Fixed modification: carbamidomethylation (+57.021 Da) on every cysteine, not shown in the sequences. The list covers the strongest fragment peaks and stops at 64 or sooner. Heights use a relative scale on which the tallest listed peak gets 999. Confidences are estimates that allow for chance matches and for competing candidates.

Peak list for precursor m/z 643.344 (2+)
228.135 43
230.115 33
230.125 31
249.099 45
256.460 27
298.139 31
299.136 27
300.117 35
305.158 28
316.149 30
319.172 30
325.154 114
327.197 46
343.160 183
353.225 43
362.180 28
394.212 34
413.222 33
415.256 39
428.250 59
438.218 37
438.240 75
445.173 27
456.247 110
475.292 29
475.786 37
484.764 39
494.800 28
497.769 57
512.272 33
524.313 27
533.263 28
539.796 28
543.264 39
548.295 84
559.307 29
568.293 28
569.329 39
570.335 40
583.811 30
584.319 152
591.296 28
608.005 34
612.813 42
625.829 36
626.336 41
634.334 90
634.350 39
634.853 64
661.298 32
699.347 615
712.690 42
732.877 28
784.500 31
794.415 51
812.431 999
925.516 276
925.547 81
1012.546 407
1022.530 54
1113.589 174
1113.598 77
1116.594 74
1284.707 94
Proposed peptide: TATSIIDYVFR - confident, 99%
Monoisotopic mass: 1284.6714 Da; Explained intensity: 61%; Bonds covered: 6 of 10; Taxon: Brucella abortus; Stretches of unproven order: T1-A2, Y8-R11
Fragment assignments:
m/z 305.158: y2-NH3
m/z 343.160: b4-H2O
m/z 415.256: internal-TSII
m/z 456.247: b5-H2O
m/z 497.769: y8-H2O^2
m/z 548.295: y9-H2O^2
m/z 569.329: b6-H2O
m/z 583.811: y10-H2O^2
m/z 584.319: y4
m/z 634.334: precursor-H2O^2
m/z 699.347: y5
m/z 794.415: y6-H2O
m/z 812.431: y6
m/z 925.516: y7
m/z 1012.546: y8
m/z 1113.598: y9

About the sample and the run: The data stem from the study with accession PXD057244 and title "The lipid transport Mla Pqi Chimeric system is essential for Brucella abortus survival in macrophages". Species sampled: Brucella abortus. The protein sample was treated with trypsin for digestion. Measurements were performed with timsTOF Pro as the instrument.